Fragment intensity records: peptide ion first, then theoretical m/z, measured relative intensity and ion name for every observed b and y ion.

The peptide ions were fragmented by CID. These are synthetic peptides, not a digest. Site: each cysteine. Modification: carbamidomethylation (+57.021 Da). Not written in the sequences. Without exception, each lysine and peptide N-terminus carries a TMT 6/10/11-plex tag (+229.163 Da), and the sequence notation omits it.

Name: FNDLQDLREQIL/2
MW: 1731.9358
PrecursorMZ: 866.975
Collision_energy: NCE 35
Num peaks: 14
377.239 9 b1
491.282 10 b2
606.308 100 b3
658.388 5 y5
719.393 16 b4
771.472 86 y6
847.451 14 b5
886.499 8 y7
962.478 80 b6
1014.558 8 y8
1075.562 10 b7
1127.642 78 y9
1242.669 5 y10
1356.712 11 y11

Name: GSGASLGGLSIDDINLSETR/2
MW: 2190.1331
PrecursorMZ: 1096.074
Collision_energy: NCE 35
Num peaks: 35
374.224 4 b2
405.209 1 y3
431.245 8 b3
492.241 5 y4
502.282 15 b4
588.299 3 y10^2
589.314 22 b5
605.325 5 y5
702.398 22 b6
719.368 11 y6
759.420 15 b7
816.441 21 b8
832.452 100 y7
929.525 33 b9
947.479 80 y8
1016.557 16 b10
1062.506 14 y9
1129.641 6 b11
1175.590 8 y10
1244.668 62 b12
1262.622 26 y11
1359.695 74 b13
1375.706 6 y12
1432.728 13 y13
1472.779 12 b14
1489.749 36 y14
1586.822 8 b15
1602.833 10 y15
1689.865 11 y16
1699.906 8 b16
1760.902 3 y17
1786.938 2 b17
1817.924 5 y18
1904.956 3 y19
1915.981 10 b18

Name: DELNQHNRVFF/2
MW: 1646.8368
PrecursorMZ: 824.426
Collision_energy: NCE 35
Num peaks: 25
313.155 1 y2
345.197 72 b1
410.217 1 y6^2
474.240 20 b2
483.746 5 b6^2
531.267 5 y8^2
540.767 11 b7^2
568.324 7 y4
587.324 11 b3
618.818 66 b8^2
652.331 7 y10^2
668.352 32 b9^2
682.367 20 y5
701.367 20 b4
741.886 100 b10^2
829.425 11 b5
947.485 11 y7
966.484 14 b6
1061.528 14 y8
1080.527 8 b7
1174.612 21 y9
1236.628 2 b8
1303.654 51 y10
1335.697 1 b9
1482.765 1 b10

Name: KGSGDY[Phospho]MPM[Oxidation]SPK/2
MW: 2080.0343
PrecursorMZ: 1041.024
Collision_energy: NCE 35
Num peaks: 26
376.276 12 y1
473.328 57 y2
560.361 21 y3
587.428 28 b1
639.304 1 b7^2
644.450 11 b2
707.396 1 y4
719.303 1 y10^2
731.482 8 b3
747.814 2 y11^2
761.348 1 b9^2
788.503 5 b4
804.449 36 y5
903.530 100 b5
935.489 8 y6
1146.560 9 b6
1178.519 42 y7
1277.600 43 b7
1293.546 3 y8
1350.567 10 y9
1374.653 1 b8
1437.599 5 y10
1494.621 15 y11
1521.688 13 b9
1608.720 6 b10
1705.773 2 b11

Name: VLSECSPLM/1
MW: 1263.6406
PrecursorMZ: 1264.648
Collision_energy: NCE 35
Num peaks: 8
442.323 15 b2
529.355 15 b3
658.397 35 b4
818.428 54 b5
905.460 100 b6
936.417 5 y8
1002.513 8 b7
1115.597 75 b8

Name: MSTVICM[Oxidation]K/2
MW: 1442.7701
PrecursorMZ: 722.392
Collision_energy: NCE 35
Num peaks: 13
361.211 22 b1
376.276 22 y1
448.243 11 b2
523.311 22 y2
549.290 22 b3
648.359 100 b4
683.342 33 y3
761.443 33 b5
796.426 22 y4
895.494 22 y5
921.474 11 b6
996.542 11 y6
1083.574 33 y7

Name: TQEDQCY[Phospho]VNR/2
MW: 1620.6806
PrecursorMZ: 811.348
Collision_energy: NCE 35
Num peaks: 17
289.162 3 y2
331.218 6 b1
388.230 2 y3
459.276 9 b2
460.178 1 y6^2
588.319 18 b3
631.260 6 y4
703.346 100 b4
791.291 5 y5
831.405 14 b5
919.349 4 y6
991.435 8 b6
1034.376 16 y7
1163.419 3 y8
1234.465 6 b7
1333.533 7 b8
1447.576 9 b9